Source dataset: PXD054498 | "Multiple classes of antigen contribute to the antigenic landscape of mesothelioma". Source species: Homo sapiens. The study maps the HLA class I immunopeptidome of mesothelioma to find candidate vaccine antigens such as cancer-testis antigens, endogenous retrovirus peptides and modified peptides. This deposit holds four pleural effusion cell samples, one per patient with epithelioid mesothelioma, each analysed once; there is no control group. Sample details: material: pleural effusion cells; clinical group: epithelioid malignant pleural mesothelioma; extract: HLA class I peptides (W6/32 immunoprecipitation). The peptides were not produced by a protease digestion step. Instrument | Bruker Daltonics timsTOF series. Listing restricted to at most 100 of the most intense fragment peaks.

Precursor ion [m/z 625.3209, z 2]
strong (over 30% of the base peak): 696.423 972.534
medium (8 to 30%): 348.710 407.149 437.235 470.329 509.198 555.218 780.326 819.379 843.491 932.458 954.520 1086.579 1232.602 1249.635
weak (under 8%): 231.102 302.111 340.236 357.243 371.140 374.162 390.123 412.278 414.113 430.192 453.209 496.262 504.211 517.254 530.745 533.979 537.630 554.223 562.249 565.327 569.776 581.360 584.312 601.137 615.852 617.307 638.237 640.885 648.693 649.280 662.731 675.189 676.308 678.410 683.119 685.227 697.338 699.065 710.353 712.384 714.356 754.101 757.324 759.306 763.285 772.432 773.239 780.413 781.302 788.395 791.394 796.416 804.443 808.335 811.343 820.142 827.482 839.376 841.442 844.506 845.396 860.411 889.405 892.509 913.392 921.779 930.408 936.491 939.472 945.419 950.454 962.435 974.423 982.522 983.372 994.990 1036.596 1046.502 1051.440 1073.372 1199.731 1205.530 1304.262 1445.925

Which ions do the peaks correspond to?
470.329 is y4, 696.423 is y6, 348.710 is y6(2+), 843.491 is y7, 972.534 is y8, 1086.579 is y9, 407.149 is b3, 554.223 is b4, 780.326 is b6, 581.360 is y5-H2O, 678.410 is y6-H2O, 954.520 is y8-H2O, 390.123 is b3-NH3, 763.285 is b6-NH3, 1249.635 is p, 374.162 is internal EFP, 437.235 is internal PEPI, 565.327 is internal PEPIK, 844.506 is y7 iso1

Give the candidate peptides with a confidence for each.
YNEFPEPIKL
Posterior probability: 99%
Further peaks fit a co-eluting peptide: KEFEDGIINW [z=2] - 649.280 is b5, 819.379 is b7, 932.458 is b8, 1046.502 is b9